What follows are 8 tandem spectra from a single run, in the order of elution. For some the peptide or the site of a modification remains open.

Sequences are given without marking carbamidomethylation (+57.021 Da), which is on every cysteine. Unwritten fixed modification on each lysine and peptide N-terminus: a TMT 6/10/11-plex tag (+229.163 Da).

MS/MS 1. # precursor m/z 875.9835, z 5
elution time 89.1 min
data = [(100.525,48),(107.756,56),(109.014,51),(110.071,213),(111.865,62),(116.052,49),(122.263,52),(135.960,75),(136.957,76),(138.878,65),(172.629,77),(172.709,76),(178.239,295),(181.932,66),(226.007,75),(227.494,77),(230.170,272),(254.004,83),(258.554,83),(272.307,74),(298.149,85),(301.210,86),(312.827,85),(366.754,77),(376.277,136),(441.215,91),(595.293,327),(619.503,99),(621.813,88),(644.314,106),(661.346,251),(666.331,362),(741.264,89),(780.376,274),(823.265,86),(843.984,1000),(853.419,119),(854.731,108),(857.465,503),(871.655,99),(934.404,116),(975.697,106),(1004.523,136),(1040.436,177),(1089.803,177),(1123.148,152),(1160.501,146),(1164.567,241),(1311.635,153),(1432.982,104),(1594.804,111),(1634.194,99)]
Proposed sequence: SYDANTQTGSNYCNRPTHPN(+0.98)GDCSHFCFPVPNFQR
Certainty: 85%
Also possible: none of these [15%]
Protein's organism: Felis catus
Observed mass: 4374.881 Da
Order taken from the database: S1-D3, T6-Q7, T8-H18, P19-N20, G21-H25, P29-V30, P31-R35
Annotation:
mz,ion
857.465,y7
666.331,b4
595.293,b3
780.376,b5
230.170,whole tag
661.346,y5
1164.567,y9
110.071,H immonium
1040.436,y17^2
1311.635,y10
1123.148,y28^3
1004.523,y8
934.404,y15^2
644.314,y5-NH3

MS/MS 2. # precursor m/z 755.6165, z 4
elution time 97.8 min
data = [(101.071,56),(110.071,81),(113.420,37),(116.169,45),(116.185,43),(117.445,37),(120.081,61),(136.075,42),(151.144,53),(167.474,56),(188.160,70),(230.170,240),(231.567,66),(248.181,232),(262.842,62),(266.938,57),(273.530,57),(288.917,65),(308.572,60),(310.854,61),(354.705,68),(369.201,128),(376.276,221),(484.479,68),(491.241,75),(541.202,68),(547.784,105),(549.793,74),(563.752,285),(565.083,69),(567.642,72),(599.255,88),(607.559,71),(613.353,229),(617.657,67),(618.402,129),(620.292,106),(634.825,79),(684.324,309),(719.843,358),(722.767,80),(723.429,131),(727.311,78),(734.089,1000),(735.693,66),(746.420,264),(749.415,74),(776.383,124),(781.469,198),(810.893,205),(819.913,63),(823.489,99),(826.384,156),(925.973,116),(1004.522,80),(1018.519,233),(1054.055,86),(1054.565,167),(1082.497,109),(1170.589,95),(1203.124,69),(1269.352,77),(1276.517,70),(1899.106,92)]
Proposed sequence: HCAFEHDIQALSAQVQQVQDDGHR selected as M+1
Certainty: 90%
Also possible: none close
Protein's organism: Felis catus
Observed mass: 3018.437 Da (M+1 peak)
Order taken from the database: H1-D7, S12-V15, G22-R24
Annotation:
mz,ion
719.843,b10^2
684.324,b9^2
563.752,b7^2
230.170,whole tag
810.893,b12-H2O^2
826.384,y7
369.201,y3
776.383,b11^2
1082.497,y9
620.292,b8^2
599.255,y5
110.071,H immonium
727.311,y6
120.081,F immonium
101.071,Q immonium

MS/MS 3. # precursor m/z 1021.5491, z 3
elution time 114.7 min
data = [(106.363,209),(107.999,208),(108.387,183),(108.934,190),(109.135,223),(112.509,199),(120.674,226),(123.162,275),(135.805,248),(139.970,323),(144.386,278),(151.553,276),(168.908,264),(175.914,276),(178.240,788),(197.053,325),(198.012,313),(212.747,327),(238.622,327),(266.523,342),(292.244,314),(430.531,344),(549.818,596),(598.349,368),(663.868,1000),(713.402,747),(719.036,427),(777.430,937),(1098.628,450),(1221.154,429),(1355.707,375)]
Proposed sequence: GNKEPNPMVQLSIQDMTQESK selected as M+1
Certainty: 75%
Also possible: none of these [25%]
Observed mass: 3061.625 Da (M+1 peak)
Annotation:
mz,ion
663.868,b8^2
777.430,b10^2
713.402,b9^2
549.818,b6^2
1098.628,b6
598.349,b7^2

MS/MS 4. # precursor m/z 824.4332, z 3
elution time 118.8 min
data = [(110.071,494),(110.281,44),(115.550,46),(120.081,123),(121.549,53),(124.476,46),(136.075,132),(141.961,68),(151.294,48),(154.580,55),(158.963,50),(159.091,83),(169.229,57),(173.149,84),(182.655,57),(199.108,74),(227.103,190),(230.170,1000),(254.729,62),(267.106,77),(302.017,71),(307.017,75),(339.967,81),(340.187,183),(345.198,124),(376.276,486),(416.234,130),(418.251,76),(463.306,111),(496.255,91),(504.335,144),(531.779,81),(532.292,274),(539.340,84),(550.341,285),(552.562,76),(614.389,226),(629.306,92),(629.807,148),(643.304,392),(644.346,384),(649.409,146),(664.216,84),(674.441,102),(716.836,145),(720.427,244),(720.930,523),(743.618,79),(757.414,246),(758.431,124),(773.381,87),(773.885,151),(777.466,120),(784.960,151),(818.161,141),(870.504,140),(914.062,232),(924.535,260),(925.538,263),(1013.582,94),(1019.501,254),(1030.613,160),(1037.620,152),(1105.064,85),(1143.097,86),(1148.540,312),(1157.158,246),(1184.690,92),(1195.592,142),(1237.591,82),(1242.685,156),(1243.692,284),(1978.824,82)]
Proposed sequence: TSNPQFDEHFIFQVSSK selected as M+2
Certainty: 99%
Also possible: none close
Protein's organism: Felis catus
Observed mass: 2470.278 Da (M+2 peak)
Order taken from the database: T1-S2, P4-Q5, F6-D7
Annotation:
mz,ion
230.170,whole tag
110.071,H immonium
376.276,y1
643.304,b9^2
1148.540,b8
550.341,y3
532.292,b3
925.538,y6 isotope
924.535,y6
1019.501,b7
757.414,b5
1037.620,y7
773.885,b11^2 isotope
649.409,y4
716.836,b10^2
120.081,F immonium
777.466,y5
463.306,y2
1184.690,y8
773.381,b11^2
418.251,b2

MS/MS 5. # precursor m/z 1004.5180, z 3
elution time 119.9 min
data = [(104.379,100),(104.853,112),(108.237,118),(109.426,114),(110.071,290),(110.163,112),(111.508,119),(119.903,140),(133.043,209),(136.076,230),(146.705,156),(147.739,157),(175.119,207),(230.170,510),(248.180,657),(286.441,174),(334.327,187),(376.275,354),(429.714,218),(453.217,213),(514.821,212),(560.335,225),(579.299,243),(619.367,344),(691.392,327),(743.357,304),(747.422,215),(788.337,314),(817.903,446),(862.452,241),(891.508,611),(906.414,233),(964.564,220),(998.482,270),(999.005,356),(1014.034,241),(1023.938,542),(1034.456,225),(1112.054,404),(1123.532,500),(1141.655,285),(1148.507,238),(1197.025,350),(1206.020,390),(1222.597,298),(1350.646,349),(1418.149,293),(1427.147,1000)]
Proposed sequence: EFLQDTCVQYVQEHITVNNSK selected as M+1
Certainty: 99%
Also possible: none close
Protein's organism: Felis catus
Observed mass: 3010.532 Da (M+1 peak)
Order taken from the database: E1-L3, T6-C7, Y10-E13, H14-I15, T16-V17, N18-S20
Annotation:
mz,ion
891.508,y6
230.170,whole tag
1123.532,b7
376.275,y1
1350.646,b9
619.367,b3
691.392,y4
1222.597,b8
110.071,H immonium
1141.655,y8
862.452,b5
136.076,Y immonium
747.422,b4
133.043,C(cam) immonium

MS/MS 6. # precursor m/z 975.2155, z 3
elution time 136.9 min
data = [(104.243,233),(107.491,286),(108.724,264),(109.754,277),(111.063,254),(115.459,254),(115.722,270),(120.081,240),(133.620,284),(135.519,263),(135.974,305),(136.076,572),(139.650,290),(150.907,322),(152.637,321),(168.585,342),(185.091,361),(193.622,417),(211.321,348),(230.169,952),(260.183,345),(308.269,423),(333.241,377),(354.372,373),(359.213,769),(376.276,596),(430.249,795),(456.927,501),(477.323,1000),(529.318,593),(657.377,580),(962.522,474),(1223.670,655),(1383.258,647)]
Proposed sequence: EAVQSFATSPLSYRPVAIALDTK selected as M+1
Certainty: 90%
Also possible: none close
Observed mass: 2922.625 Da (M+1 peak)
Order taken from the database: S5-A7, T8-D21
Annotation:
mz,ion
477.323,y2
230.169,whole tag
430.249,b2
359.213,b1
1223.670,b21^2
376.276,y1
529.318,b3
657.377,b4
136.076,Y immonium
962.522,b7
185.091,SP internal
120.081,F immonium

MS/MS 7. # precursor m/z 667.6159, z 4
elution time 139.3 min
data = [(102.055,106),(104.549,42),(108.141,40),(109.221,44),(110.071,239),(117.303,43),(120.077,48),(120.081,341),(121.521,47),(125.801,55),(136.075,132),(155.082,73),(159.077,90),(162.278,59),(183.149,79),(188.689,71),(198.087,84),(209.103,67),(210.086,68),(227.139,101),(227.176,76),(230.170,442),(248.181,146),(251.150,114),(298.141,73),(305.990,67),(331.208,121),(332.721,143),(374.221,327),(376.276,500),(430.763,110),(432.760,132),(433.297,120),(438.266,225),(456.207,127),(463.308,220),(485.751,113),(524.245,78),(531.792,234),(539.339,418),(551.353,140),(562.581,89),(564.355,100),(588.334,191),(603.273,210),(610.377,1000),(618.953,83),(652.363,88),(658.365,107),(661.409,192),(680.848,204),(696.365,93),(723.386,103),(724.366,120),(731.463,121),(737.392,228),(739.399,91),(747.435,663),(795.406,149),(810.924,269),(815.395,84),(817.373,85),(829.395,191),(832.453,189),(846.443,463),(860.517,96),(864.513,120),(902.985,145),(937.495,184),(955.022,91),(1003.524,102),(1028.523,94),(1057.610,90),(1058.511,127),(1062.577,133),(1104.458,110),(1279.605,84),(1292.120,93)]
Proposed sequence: DMAAFNDRPIIFALSNPTSK selected as M+1
Certainty: 90%
Also possible: none close
Protein's organism: Felis catus
Observed mass: 2666.434 Da (M+1 peak)
Order taken from the database: D1-I10, S15-N16
Annotation:
mz,ion
376.276,y1
846.443,b13^2
230.170,whole tag
120.081,F immonium
810.924,b12^2
737.392,b11^2
463.308,y2
680.848,b10^2
661.409,y4
588.334,y9-H2O^2
937.495,b15-H2O^2
902.985,b14^2
331.208,y4^2
1003.524,b16^2
564.355,y3

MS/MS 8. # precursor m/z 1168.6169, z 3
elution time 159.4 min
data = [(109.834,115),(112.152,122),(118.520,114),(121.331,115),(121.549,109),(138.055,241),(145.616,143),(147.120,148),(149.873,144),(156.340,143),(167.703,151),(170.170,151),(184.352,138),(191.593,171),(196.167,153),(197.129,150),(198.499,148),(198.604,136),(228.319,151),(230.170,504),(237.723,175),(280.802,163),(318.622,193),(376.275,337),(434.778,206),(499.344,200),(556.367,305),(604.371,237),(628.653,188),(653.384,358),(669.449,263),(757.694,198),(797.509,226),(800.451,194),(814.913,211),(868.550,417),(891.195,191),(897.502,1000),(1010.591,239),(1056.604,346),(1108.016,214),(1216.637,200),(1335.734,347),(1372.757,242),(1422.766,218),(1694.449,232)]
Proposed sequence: VVAGLQAGMCFINNYNVSPVELPFGGYK selected as M+1
Certainty: 98%
Also possible: none close
Protein's organism: Felis catus
Observed mass: 3502.829 Da (M+1 peak)
Order taken from the database: V1-A3, G8-M9, F11-V17, P19-E21, G25-Y27
Annotation:
mz,ion
897.502,y6
230.170,whole tag
868.550,b7
653.384,y4
1335.734,y10
1056.604,b9
376.275,y1
556.367,b4
669.449,b5
1010.591,y7
797.509,b6
1422.766,y11
1216.637,b10
499.344,b3
800.451,y5
197.129,PV internal

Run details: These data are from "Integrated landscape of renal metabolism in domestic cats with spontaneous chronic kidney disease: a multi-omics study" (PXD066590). The sample under study is from Felis catus. For digestion, trypsin was used. Run on Orbitrap Fusion Lumos.